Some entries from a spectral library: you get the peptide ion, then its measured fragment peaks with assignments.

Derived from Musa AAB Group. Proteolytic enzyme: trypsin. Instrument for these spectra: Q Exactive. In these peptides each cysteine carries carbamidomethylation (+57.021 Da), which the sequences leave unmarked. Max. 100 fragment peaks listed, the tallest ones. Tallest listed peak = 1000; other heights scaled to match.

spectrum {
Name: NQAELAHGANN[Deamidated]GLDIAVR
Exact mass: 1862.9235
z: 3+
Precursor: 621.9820
# m/e,height,assignment
129.0983,1000,
130.0856,105,
132.0758,553,
133.0426,104,
136.0749,849,
141.1014,139,
143.1171,300,
147.1120,344,
157.1205,185,
159.0845,188,
169.1216,252,
171.0981,228,
173.1205,386,
175.1188,775,y1
176.0194,110,
183.1433,522,
185.1277,116,
186.1057,172,
187.1435,359,
193.0965,123,
194.0295,120,
197.1279,125,
199.1622,197,
201.1172,470,
209.0748,231,
211.1439,103,
215.1379,507,
216.0975,125,
217.1236,450,
219.1022,233,
226.0887,564,
227.1749,94,
240.1334,142,
243.1138,559,
245.1313,109,
274.1867,114,y2
276.1183,142,
283.1451,96,
288.2035,105,
289.1606,129,
297.1196,92,b3-NH3
308.1074,105,
314.1494,517,b3
332.1640,150,
344.1818,295,
345.2238,159,y3
357.1762,95,
379.2180,157,
409.2354,92,
421.2346,139,
421.7444,99,
450.2292,167,
454.2358,110,
458.3094,484,y4
462.2438,94,
486.2809,126,
503.2572,126,
511.2475,104,
532.2875,131,
542.8055,142,
555.8392,404,
573.3371,296,y5
575.3307,105,
578.2835,108,
582.2896,129,
610.3086,94,y12-H2O++
612.3214,98,
612.8345,359,
619.3167,322,y12++
620.3096,561,
643.2817,116,
644.3776,103,
654.8339,101,y13++
683.3299,107,
704.3318,100,
715.4489,137,
739.3966,96,
743.4470,416,y7
744.4413,123,
775.8943,118,y15++
782.3817,127,
783.4180,755,
795.3699,124,
797.3822,432,
802.4147,102,y16-H2O++
803.3961,680,
811.4201,857,y16++
817.4767,307,
842.4725,104,
858.4713,148,y8
900.5237,593,
907.4644,380,
908.4545,118,
910.4606,168,
912.4786,115,
926.4329,111,
972.5125,373,y9
997.4639,292,
1013.6082,295,
1100.5643,441,y11
}
How sure: 99%

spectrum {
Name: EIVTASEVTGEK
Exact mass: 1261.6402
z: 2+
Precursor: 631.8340
# m/e,height,assignment
88.0396,37,
101.0713,253,
102.0553,163,a1
110.0714,421,
120.0809,352,
127.0863,35,
129.1009,1000,y1-H2O
130.0886,214,y1-NH3
136.0752,302,
141.0816,46,
143.1178,98,
145.0796,82,
147.1128,296,y1
157.1131,86,
159.0762,104,
169.1165,73,
171.1125,106,
173.1165,239,
175.1183,272,
178.0529,95,
183.1129,43,
185.1646,113,
187.0964,247,
189.0868,33,
197.1232,201,
199.1506,81,
201.1230,216,
210.0249,35,
213.1595,39,
214.1544,245,
215.1387,853,a2
216.1379,95,
217.0814,94,
218.1497,42,
225.1227,139,b2-H2O
226.0973,61,
228.1337,36,
235.1191,52,
240.1341,48,
242.1486,51,
243.1351,554,b2
244.1217,131,
249.1595,105,
251.1020,333,
258.1440,40,y2-H2O
260.1953,30,
270.1460,38,
279.0979,189,
283.1419,31,
294.1474,44,
301.1508,85,
316.1485,35,y3-NH3
324.1916,78,b3-H2O
333.1781,46,y3
342.2019,31,b3
353.1715,30,
354.1696,40,
402.2324,141,
407.2260,91,
413.2375,52,
417.1946,43,y4-NH3
425.2370,108,b4-H2O
434.2212,141,y4
480.2784,33,
490.7336,107,
501.3081,53,
532.7822,88,
568.2684,118,
621.8164,152,
633.8372,89,
658.3931,51,
662.3370,37,y6
684.8599,90,
705.3278,50,
708.3421,32,
716.8594,39,
717.3723,49,
748.8654,52,
749.3676,297,y7
750.3610,90,
761.3818,33,
763.3928,34,
767.3708,32,
794.9076,52,
820.4113,200,y8
821.4026,127,
826.9030,43,
833.3879,150,
834.3849,174,
877.4312,36,
921.4495,366,y9
923.4393,50,
924.4578,50,
932.4694,40,
964.4445,119,
980.4556,78,
989.3600,33,
1020.5143,233,y10
1035.4825,36,
1045.4272,36,
}
How sure: 90%

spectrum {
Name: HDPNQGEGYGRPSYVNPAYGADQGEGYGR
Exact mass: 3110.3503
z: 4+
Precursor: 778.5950
# m/e,height,assignment
214.1174,21,VN internal
221.0916,26,GY internal
223.1070,21,
230.1491,13,
231.0981,12,
232.1405,110,y2
235.1072,21,AY internal
244.1064,100,
253.0929,275,b2
259.0913,21,
283.1385,20,NPA internal
325.1410,11,b6++
338.1815,11,
372.1513,20,QGEG internal
381.1484,18,b7-NH3++
382.6882,14,
389.1777,17,
389.6588,14,b7++
395.2019,16,y3
407.1535,27,GEGY internal
433.1763,12,
452.2260,209,y4
487.7853,11,
520.5621,13,
534.3020,71,
556.3079,51,
561.2720,22,
564.2596,17,
575.2383,17,
581.2668,56,y5
585.2593,20,
586.7545,46,y11++
592.2480,21,b5
605.5112,13,
606.2637,27,b11++
623.6157,57,b17+++
635.3483,16,
638.2897,348,y6
641.6185,50,
647.2944,17,b18+++
647.6266,23,b18+++ isotope
649.2623,20,b6
667.3198,15,
670.7991,76,y13++
698.3069,22,b13++
703.3381,17,
707.3172,16,
720.7437,22,
729.8206,17,
748.3437,15,y7-H2O
749.3242,65,y7-NH3
759.4384,49,
760.4323,51,
764.3664,127,
766.3471,228,y7
774.3931,86,
776.3555,45,
776.8925,190,
780.3255,215,
780.8392,65,
785.3867,58,
809.3796,18,
829.3718,245,b15++
835.3313,26,b8
862.9221,47,
863.4359,15,
864.3830,19,
872.3889,17,
877.8826,42,b16-NH3++
881.3787,259,y8
882.3684,94,
886.3922,1000,b16++
935.4018,24,
935.9208,20,
945.4606,23,
952.4126,151,y9
956.9418,51,
963.4601,49,
970.4377,331,b18++
992.4232,21,
994.4644,75,
1009.4310,532,y10
1051.9629,24,b19++
1052.4769,74,
1080.4790,67,b20++
1146.5558,25,
1155.4727,19,y11-NH3
1172.4951,514,y11
1193.5397,23,
1243.5347,20,y12
1519.6908,98,
1520.7170,79,
1521.6956,21,
1687.7788,21,
}
How sure: 99%